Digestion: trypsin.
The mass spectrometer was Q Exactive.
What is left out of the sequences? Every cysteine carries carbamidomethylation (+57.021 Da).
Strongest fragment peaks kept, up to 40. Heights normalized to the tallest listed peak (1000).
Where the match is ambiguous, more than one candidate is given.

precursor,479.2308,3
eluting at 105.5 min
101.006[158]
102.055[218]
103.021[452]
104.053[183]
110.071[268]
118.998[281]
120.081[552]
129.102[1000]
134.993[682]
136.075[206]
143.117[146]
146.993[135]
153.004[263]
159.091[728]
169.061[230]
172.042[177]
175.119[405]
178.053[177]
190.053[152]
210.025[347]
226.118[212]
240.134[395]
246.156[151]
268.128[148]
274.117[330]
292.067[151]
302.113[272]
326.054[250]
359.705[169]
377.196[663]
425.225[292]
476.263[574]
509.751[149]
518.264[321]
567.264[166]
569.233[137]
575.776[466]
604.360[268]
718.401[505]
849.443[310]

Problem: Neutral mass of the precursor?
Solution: Using (m/z − 1.00728) × 3, the mass is 1434.671 Da.

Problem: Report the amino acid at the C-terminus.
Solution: It is arginine (R).

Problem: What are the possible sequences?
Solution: EGVDWMNKVMAR
Certainty: confident, 99%

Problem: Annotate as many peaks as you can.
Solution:
| m/z | ion |
|---|---|
| 159.091 | imm. W |
| 377.196 | y3 |
| 476.263 | y4 |
| 718.401 | y6 |
| 575.776 | y9(2+) |
| 175.119 | y1 |
| 274.117 | int DW-28 |
| 518.264 | y8(2+) |
| 849.443 | y7 |
| 425.225 | y7(2+) |
| 302.113 | int DW |
| 604.360 | y5 |
| 169.061 | b2-18 |
| 102.055 | a1 |
| 104.053 | imm. M |
| 359.705 | y6(2+) |
| 567.264 | y9-17(2+) |
| 246.156 | y2 |
| 509.751 | y8-17(2+) |
| 268.128 | b3-18 |
| 569.233 | b5-18 |

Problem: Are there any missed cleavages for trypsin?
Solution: 1; cleavage was missed after K8.

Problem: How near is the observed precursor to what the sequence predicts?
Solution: Calculation gives m/z 479.2322, hence an error of -2.9 ppm.